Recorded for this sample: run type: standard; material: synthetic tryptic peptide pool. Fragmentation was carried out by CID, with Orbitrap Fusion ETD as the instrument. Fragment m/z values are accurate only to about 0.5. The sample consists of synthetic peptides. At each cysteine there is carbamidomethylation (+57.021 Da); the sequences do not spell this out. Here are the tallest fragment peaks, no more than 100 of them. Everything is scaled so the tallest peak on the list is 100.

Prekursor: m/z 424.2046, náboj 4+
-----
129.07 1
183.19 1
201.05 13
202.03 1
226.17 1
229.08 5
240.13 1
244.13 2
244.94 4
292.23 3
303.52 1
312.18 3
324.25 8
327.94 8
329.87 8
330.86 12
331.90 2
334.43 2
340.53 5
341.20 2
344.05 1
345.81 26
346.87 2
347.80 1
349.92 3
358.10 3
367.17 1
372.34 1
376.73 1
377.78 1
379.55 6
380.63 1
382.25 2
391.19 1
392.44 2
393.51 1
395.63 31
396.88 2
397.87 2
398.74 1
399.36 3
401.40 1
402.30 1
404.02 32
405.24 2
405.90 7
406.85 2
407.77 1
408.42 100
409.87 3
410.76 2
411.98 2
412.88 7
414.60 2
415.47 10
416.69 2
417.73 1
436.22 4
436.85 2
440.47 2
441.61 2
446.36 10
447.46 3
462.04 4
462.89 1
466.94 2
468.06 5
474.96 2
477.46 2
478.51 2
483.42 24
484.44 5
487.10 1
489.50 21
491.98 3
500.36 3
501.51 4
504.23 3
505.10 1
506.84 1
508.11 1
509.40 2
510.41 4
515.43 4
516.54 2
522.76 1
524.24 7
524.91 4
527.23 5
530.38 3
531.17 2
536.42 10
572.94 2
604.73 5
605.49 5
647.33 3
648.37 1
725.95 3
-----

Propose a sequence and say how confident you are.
{"DLEKHAESHM(+15.99)QQPK": 0.99}

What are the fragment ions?
  201.05 a2
  229.08 b2
  404.02 y10+++ or b7-NH3++
  446.36 y11+++
  483.42 y12-H2O+++ or y4-NH3
  489.50 y12+++
  500.36 y4
  536.42 y9++
  604.73 y10++
  647.33 y5
  648.37 y5 isotope

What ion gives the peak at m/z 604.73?
mz=604.73; ion=y10++; description=the last 10 residues (HAESHMQQPK), charge 2+